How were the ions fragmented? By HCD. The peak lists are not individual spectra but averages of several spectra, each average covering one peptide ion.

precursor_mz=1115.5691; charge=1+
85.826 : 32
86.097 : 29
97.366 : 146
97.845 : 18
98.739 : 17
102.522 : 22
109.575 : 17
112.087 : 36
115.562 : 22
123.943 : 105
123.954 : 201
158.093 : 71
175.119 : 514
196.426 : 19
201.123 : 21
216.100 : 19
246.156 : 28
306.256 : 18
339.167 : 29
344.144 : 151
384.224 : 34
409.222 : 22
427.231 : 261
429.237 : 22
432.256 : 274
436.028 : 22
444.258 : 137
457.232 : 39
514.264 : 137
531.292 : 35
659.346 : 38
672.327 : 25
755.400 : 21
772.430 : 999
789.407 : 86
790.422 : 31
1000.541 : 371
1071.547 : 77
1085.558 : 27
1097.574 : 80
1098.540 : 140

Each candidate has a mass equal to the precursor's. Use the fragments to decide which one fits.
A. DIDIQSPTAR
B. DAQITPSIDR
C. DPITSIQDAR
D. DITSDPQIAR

Answer: A

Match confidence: near certain, 99%
Peaks accounted for: y1 175.119 | y2 246.156 | y4 444.258 | y5 531.292 | y6 659.346 | y7 772.430 | y9 1000.541 | b3 344.144 | b4 457.232 | b6 672.327 | y5-NH3 514.264 | y7-NH3 755.400 | a2 201.123 | a4 429.237 | prec-NH3 1098.540 | internal QS 216.100 | immonium L/I 86.097 | immonium R-NH3 112.087